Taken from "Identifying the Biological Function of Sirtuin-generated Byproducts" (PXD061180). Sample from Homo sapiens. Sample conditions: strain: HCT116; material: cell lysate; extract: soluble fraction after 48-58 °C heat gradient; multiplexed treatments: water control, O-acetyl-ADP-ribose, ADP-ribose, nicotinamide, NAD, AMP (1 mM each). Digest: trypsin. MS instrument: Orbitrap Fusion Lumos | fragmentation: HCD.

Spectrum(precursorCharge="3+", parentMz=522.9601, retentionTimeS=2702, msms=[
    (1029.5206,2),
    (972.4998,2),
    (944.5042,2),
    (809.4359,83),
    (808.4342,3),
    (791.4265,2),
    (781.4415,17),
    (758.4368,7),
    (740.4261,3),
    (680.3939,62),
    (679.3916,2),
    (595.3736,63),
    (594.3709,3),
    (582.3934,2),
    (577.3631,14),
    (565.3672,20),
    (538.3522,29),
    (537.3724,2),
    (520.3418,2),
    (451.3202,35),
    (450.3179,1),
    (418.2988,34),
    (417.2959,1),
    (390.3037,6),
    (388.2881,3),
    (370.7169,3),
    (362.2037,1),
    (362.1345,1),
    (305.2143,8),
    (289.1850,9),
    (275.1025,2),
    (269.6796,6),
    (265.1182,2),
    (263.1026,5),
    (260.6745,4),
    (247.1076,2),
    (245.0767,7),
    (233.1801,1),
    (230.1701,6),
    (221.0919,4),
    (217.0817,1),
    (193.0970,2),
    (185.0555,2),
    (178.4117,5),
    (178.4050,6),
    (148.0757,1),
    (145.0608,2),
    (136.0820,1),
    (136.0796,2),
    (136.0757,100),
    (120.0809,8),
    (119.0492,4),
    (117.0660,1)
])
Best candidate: [TMTpro]-LFDEYGSK[TMTpro] [near certain]
Molecular formula: C60[13C]14H113N11[15N]4O21; Monoisotopic mass: 1565.8587 Da; Error: -0.1 ppm; Matched intensity: 91%; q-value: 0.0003; Precursor neutral mass: 1565.858 Da; Cleavage: one end was not made by the enzyme; Stretches of unproven order: none
Peak annotations: 136.0757 -> Imm-Y | 809.4359 -> b4 | 595.3736 -> y3 | 680.3939 -> b3 | 451.3202 -> y1 | 418.2988 -> b1 | 538.3522 -> y2 | 565.3672 -> b2 | 781.4415 -> a4 | 577.3631 -> y3-18 | 289.1850 -> y3-18(2+) | 120.0809 -> Imm-F | 305.2143 -> cleaved tag | 758.4368 -> y4 | 245.0767 -> int DE | 390.3037 -> a1 | 269.6796 -> y2(2+) | 263.1026 -> int FD | 260.6745 -> y2-18(2+) | 221.0919 -> int YG | 740.4261 -> y4-18 | 370.7169 -> y4-18(2+) | 537.3724 -> a2 | 972.4998 -> b5 | 944.5042 -> a5 | 193.0970 -> int YG-28 | 145.0608 -> int GS | 1029.5206 -> b6 | 520.3418 -> y2-18 | 791.4265 -> b4-18 | 217.0817 -> int DE-28 | 117.0660 -> int GS-28